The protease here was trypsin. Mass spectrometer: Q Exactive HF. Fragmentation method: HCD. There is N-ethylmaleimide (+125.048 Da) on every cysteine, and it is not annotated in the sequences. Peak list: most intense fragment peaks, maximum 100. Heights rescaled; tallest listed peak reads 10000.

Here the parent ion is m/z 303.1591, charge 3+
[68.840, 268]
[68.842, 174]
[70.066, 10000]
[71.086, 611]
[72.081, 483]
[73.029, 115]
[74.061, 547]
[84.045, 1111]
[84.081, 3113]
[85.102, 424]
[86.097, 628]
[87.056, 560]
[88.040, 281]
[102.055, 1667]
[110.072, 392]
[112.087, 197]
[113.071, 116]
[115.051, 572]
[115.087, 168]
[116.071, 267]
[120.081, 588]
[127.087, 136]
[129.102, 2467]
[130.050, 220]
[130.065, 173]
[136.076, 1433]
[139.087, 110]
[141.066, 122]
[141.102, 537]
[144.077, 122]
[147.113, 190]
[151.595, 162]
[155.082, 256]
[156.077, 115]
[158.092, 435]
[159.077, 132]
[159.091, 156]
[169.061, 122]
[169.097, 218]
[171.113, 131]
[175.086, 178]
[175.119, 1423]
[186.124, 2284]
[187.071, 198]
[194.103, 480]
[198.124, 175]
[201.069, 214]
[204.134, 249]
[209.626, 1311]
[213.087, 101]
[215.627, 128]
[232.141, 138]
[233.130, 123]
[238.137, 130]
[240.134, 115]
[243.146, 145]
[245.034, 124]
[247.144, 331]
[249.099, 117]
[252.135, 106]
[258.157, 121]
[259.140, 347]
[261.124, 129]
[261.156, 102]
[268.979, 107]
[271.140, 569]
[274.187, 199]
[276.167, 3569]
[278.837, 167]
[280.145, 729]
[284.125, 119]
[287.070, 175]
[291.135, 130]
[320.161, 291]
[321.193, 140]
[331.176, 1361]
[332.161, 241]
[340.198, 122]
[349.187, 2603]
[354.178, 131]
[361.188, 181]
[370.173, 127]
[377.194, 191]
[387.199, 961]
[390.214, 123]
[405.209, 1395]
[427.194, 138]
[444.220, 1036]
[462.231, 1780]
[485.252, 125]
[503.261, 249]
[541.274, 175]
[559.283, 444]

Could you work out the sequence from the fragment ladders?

The precursor sits at m/z 303.1591 with charge 3+, so the neutral mass is 906.455 Da.

y series, read from the C-terminus, starting from water plus a proton (19.018):
y1 175.119: +156.101 = R
y2 276.167: +101.048 = T
y3 405.209: +129.042 = E
y4 462.231: +57.022 = G
y5 559.283: +97.052 = P
What is left from the last y ion to MH+: 348.18 = an unresolved gap

b series, read from the N-terminus, beginning at a proton (1.007):
b2 186.124: +185.117 = possibly G + K
b3 349.187: +163.063 = Y
b5 503.261: +154.074 = possibly G + P
Gap between the last b ion and the whole peptide (MH+, less water): 386.19 = an unresolved gap

The steps fix (185.117 Da)YPGETR, where a mass stands for residues that they leave open.

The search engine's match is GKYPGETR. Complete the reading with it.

- GK: calculated 185.116, observed 185.117
Its calculated mass is 906.456 Da, and the precursor gives 906.455.

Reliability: firm
Fragment assignments:
mz,ion
70.066,imm. P
74.061,imm. T
84.045,imm. E-H2O
84.081,imm. K-NH3
102.055,imm. E
112.087,imm. R-NH3
127.087,internal PG-CO
136.076,imm. Y
155.082,internal PG
158.092,y1-NH3
159.077,internal GE-CO
169.061,internal GE-H2O
169.097,b2-NH3
175.119,y1
186.124,b2
187.071,internal GE
194.103,y3-H2O²⁺
233.130,internal YP-CO
252.135,b5²⁺
258.157,y2-H2O
259.140,y2-NH3
261.124,internal YP
271.140,y5-H2O²⁺
276.167,y2
280.145,y5²⁺
284.125,internal PGE
321.193,a3
331.176,b3-H2O
332.161,b3-NH3
349.187,b3
387.199,y3-H2O
405.209,y3
444.220,y4-H2O
462.231,y4
485.252,b5-H2O
503.261,b5
541.274,y5-H2O
559.283,y5